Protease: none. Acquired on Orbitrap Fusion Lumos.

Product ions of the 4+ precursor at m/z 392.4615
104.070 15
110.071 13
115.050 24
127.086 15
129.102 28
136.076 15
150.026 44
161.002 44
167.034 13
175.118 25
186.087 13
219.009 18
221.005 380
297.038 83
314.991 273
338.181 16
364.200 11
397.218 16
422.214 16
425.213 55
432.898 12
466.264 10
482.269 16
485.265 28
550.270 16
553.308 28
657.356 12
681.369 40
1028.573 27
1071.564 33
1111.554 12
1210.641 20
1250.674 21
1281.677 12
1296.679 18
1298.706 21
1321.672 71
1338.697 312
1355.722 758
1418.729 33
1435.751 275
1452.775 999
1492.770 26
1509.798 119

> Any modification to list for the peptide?
No modification to report.

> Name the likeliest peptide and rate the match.
GGPGARARYQKSYR (confidence 99%)

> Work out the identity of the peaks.
y1 at 175.118 | y2 at 338.181 | y3 at 425.213 | y4 at 553.308 | y5 at 681.369 | y8 at 1071.564 | y10 at 1298.706 | y11 at 1355.722 | y12 at 1452.775 | y13 at 1509.798 | b2 at 115.050 | y9-17 at 1210.641 | y10-17 at 1281.677 | y11-17 at 1338.697 | y12-17 at 1435.751 | y13-17 at 1492.770 | b7-17 at 550.270 | Imm-Y at 136.076

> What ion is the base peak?
The ion y12 accounts for m/z 1452.775: the last 12 residues (PGARARYQKSYR), charge 1+.